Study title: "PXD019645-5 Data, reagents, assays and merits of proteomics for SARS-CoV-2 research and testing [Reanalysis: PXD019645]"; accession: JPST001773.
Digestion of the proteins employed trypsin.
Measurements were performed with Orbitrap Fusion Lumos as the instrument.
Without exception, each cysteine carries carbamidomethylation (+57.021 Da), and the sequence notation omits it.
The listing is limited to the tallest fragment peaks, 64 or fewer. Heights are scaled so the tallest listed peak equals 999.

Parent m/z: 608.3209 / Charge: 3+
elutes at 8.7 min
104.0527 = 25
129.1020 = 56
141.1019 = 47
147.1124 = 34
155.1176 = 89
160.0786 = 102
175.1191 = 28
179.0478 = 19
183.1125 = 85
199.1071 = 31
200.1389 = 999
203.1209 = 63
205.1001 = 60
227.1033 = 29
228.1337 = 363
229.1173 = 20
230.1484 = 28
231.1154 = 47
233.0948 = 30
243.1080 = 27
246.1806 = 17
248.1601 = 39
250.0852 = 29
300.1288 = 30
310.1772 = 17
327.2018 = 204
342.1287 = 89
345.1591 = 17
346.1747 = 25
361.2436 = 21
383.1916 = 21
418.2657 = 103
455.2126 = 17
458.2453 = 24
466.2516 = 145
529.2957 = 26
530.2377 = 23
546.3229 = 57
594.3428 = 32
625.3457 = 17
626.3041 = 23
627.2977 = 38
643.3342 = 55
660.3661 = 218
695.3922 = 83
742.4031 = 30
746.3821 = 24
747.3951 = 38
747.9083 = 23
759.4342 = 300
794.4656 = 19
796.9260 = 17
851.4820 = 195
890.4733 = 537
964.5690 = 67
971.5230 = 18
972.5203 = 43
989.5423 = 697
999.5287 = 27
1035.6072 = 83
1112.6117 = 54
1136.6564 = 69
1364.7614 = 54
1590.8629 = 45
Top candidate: MTPEDLTAIGVTKPGHR (0.99)
Precursor mass error: +0.1 ppm
Intensity explained: 17%
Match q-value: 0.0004
Observed mass: 1821.941 Da
Interpreted peaks:
- 104.0527: immonium M
- 175.1191: y1
- 205.1001: a2
- 233.0948: b2
- 466.2516: y4
- 594.3428: y5
- 695.3922: y6
- 747.3951: y14++
- 794.4656: y7
- 851.4820: y8
- 964.5690: y9
- 1035.6072: y10
- 1136.6564: y11
- 1364.7614: y13
- 1590.8629: y15